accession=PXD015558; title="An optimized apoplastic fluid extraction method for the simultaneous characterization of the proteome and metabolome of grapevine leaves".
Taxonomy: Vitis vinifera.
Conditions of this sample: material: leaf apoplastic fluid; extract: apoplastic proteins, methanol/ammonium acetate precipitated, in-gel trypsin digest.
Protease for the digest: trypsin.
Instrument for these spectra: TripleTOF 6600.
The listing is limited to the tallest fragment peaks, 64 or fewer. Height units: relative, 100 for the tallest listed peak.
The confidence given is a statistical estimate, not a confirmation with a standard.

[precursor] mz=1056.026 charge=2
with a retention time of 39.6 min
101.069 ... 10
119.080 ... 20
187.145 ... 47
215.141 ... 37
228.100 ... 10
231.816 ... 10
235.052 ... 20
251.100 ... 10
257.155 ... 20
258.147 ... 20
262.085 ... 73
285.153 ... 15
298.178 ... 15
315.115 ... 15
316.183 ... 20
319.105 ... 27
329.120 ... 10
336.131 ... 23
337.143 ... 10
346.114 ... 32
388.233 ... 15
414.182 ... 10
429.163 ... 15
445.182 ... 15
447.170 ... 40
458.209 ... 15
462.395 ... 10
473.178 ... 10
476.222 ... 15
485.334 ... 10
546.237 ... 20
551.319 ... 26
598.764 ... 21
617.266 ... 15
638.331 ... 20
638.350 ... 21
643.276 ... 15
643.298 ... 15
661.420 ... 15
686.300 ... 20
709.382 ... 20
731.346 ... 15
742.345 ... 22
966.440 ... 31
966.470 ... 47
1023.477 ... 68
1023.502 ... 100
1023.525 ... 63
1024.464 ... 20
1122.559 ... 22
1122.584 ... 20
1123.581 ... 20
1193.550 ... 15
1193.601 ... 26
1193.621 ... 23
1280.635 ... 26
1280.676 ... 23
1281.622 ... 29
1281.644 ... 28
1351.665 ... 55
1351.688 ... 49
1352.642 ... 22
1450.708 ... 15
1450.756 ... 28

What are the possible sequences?
TITC(+57.02)GQVASAVGPC(+57.02)ASYLQK
Confidence in the match: fairly confident

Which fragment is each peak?
551.319 y4 | 638.350 y5 | 709.382 y6 | 966.470 y8 | 1023.502 y9 | 1122.559 y10 | 1193.601 y11 | 1280.635 y12 | 1351.665 y13 | 1450.756 y14 | 215.141 b2 | 316.183 b3 | 476.222 b4 | 258.147 y2-NH3 | 298.178 b3-H2O | 458.209 b4-H2O | 643.276 b6-H2O | 742.345 b7-H2O | 187.145 a2 | 285.153 internal GQV | 315.115 internal GPC(+57.02) | 319.105 internal TC(+57.02)G | 346.114 internal C(+57.02)GQ | 414.182 internal VGPC(+57.02) | 445.182 internal C(+57.02)GQV | 447.170 internal TC(+57.02)GQ | 101.069 imm Q | 1281.622 y12 13C | 1281.644 y12 13C

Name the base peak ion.
The identity of the m/z 1023.502 peak is y9: the last 9 residues (GPCASYLQK), charge 1+.

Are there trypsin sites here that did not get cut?
Zero.

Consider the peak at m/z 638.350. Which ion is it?
The ion y5 gives the peak at m/z 638.350; it corresponds to the last 5 residues (SYLQK), charge 1+.

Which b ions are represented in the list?
b2, b3 and b4.